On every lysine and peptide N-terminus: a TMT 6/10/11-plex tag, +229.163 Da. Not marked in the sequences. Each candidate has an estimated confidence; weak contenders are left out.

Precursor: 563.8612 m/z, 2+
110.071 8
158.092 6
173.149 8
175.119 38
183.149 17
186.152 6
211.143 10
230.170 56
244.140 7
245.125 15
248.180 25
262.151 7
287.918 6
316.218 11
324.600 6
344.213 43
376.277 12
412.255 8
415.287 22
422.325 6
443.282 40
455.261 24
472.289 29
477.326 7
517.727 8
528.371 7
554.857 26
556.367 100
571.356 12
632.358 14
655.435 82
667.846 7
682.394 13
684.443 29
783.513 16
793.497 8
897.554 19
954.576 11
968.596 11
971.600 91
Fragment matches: [(158.092, "y_1-NH3"), (175.119, "y_1"), (183.149, "internal PI-CO"), (211.143, "internal PI"), (230.170, "intact tag"), (244.140, "y_2-H2O"), (245.125, "y_2-NH3"), (262.151, "y_2"), (316.218, "a_1"), (344.213, "b_1"), (415.287, "a_2"), (443.282, "b_2"), (455.261, "y_4-NH3"), (472.289, "y_4"), (528.371, "a_3"), (554.857, "parent-H2O++"), (556.367, "b_3"), (571.356, "y_5"), (655.435, "b_4"), (684.443, "y_6"), (783.513, "y_7")]
Assignment: NVLVPISR - 0.99
Formula: C48[13C]4H92N13[15N]O13
Matched intensity: 68%
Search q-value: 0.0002
Organism: Canis lupus
Observed mass: 1125.708 Da

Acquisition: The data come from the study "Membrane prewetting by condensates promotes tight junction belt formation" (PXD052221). Origin (species): Canis lupus familiaris. The digest was prepared with trypsin. Recorded on Orbitrap Fusion Lumos.